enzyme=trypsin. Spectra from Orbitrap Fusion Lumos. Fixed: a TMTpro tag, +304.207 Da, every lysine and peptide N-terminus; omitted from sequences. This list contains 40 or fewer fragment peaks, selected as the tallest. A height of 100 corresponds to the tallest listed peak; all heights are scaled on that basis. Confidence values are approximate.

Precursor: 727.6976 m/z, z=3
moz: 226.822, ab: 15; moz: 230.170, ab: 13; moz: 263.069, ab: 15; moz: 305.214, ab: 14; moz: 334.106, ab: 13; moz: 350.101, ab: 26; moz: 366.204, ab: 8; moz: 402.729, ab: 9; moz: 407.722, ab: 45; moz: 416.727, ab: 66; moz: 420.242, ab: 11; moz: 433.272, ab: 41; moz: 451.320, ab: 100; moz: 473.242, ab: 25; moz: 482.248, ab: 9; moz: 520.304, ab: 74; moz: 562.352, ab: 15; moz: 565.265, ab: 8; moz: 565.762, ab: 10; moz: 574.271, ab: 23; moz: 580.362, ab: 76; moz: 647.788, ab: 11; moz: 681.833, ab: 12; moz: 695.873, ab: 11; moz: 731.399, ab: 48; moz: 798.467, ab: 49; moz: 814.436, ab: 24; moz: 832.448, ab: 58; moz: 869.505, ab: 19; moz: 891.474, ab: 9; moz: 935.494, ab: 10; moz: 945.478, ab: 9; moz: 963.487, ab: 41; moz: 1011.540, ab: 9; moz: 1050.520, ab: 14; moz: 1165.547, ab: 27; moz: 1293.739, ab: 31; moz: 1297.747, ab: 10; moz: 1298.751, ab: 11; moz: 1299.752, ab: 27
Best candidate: QSPNTMSDM[+15.9949]AAFEK
Probability correct: 99%
PTMs: oxidation on M9
Backbone bonds with an ion: 11 of 13
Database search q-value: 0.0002
Neutral mass: 2180.071 Da
Order taken from the database: P3-N4, A11-F12
Peak assignments:
int(DM[+15.9949])	263.069
cleaved tag	305.214
int(MSD)	334.106
int(SDM[+15.9949])	350.101
b1	433.272
y1	451.320
b2	520.304
y2-H2O	562.352
y2	580.362
b4	731.399
y4	798.467
b5-H2O	814.436
b5	832.448
y5	869.505
a6	935.494
b6-H2O	945.478
b6	963.487
b7	1050.520
b8	1165.547